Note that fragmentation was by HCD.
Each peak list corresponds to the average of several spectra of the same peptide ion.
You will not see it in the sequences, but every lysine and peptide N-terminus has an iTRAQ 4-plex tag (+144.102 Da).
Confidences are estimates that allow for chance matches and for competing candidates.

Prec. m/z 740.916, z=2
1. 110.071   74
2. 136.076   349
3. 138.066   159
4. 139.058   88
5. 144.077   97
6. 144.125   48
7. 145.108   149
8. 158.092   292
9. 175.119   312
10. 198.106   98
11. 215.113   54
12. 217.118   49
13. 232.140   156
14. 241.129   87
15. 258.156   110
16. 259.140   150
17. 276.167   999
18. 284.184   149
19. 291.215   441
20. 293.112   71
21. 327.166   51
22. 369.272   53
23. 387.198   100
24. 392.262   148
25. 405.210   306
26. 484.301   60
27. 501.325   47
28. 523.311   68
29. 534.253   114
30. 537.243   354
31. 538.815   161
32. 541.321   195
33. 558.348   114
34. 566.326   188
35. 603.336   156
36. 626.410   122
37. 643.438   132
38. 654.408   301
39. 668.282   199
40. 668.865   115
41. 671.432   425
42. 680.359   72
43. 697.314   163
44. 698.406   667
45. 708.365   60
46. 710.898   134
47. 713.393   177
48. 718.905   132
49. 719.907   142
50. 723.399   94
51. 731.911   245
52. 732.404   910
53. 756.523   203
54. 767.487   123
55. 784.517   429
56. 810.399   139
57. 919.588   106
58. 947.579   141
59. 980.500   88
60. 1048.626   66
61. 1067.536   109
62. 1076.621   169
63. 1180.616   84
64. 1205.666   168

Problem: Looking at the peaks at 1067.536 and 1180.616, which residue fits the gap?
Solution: The observed gap, 113.080, agrees with the residue mass of leucine or isoleucine (L/I), 113.084.

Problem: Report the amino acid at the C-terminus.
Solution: R, arginine.

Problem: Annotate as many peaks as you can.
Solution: y1 +R at 175.119, y2 +T at 276.167, y3 +E at 405.210, y4 +E at 534.253, y5 +Y at 697.314, y6 +I at 810.399, y8 +GL at 980.500, y9 +S at 1067.536, y10 +I at 1180.616, b3 +RIS at 501.325, b4 +G at 558.348, b5 +L at 671.432, b6 +I at 784.517, b7 +Y at 947.579, b8 +E at 1076.621, b8²⁺ at 538.815, b9 +E at 1205.666, b9²⁺ at 603.336, y1-NH3 at 158.092, y2-H2O at 258.156, y2-NH3 at 259.140, y3-H2O at 387.198, b3-NH3 at 484.301, b4-NH3 at 541.321, b5-NH3 at 654.408, b6-NH3 at 767.487, a5 at 643.438, a6 at 756.523, a7 at 919.588, a8 at 1048.626, precursor-H2O²⁺ at 731.911, precursor-NH3²⁺ at 732.404, internal YE at 293.112, imm Y at 136.076, cleaved tag at 145.108

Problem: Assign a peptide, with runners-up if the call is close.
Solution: RISGLIYEETR - almost certain, 99%

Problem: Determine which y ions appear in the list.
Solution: y1, y2, y3, y4, y5, y6, y8, y9 and y10.

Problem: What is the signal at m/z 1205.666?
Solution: m/z 1205.666 is due to b9, that is, the first 9 residues (RISGLIYEE), charge 1+.